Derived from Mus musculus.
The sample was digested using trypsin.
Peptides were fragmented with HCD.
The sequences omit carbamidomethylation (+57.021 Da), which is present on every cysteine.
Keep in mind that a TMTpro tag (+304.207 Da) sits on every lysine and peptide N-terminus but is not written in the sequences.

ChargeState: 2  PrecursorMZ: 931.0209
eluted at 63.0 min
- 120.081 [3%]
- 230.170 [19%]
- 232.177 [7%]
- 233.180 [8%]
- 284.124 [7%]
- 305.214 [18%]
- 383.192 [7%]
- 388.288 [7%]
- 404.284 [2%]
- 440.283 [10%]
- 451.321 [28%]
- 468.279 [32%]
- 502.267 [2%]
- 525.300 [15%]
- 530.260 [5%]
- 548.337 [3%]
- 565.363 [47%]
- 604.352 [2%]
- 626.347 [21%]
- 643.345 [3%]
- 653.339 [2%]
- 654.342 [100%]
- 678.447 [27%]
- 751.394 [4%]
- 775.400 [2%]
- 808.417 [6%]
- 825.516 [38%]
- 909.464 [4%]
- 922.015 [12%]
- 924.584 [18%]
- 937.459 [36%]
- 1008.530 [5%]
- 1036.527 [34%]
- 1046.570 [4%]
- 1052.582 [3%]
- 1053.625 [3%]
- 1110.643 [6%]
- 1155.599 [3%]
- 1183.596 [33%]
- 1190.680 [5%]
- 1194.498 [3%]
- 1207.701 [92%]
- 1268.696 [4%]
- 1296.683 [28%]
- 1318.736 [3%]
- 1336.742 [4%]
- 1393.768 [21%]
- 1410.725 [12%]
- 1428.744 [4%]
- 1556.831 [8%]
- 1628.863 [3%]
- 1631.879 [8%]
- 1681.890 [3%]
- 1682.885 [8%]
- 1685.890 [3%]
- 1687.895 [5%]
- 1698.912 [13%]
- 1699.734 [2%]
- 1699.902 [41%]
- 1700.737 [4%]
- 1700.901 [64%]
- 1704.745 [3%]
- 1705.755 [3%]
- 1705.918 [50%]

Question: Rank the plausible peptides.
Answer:
#1 YGEPGEVFINK, probability 99%

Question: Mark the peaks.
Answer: 120.08 -> immonium F; 284.12 -> int(GEP); 305.21 -> intact tag; 383.19 -> int(PGEV); 440.28 -> a1; 451.32 -> y1; 468.28 -> b1; 525.30 -> b2; 530.26 -> int(PGEVF); 548.34 -> y2-NH3; 565.36 -> y2; 604.35 -> y8++; 626.35 -> a3; 643.35 -> int(PGEVFI); 654.34 -> b3; 678.45 -> y3; 751.39 -> b4; 808.42 -> b5; 825.52 -> y4; 909.46 -> a6; 922.02 -> p-H2O++; 924.58 -> y5; 937.46 -> b6; 1008.53 -> a7; 1036.53 -> b7; 1053.63 -> y6; 1110.64 -> y7; 1155.60 -> a8; 1183.60 -> b8; 1190.68 -> y8-NH3; 1207.70 -> y8; 1296.68 -> b9; 1318.74 -> y9-H2O; 1336.74 -> y9; 1393.77 -> y10; 1410.73 -> b10

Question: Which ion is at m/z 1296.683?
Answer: That's b9 at m/z 1296.683, in other words the first 9 residues (YGEPGEVFI), charge 1+.

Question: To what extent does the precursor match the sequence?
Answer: The error is -0.3 ppm, given a calculated m/z of 931.0212.

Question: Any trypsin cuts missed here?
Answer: No site was missed.

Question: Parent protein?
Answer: Splicing factor, proline- and glutamine-rich (Sfpq, Q8VIJ6), residues 312 to 322.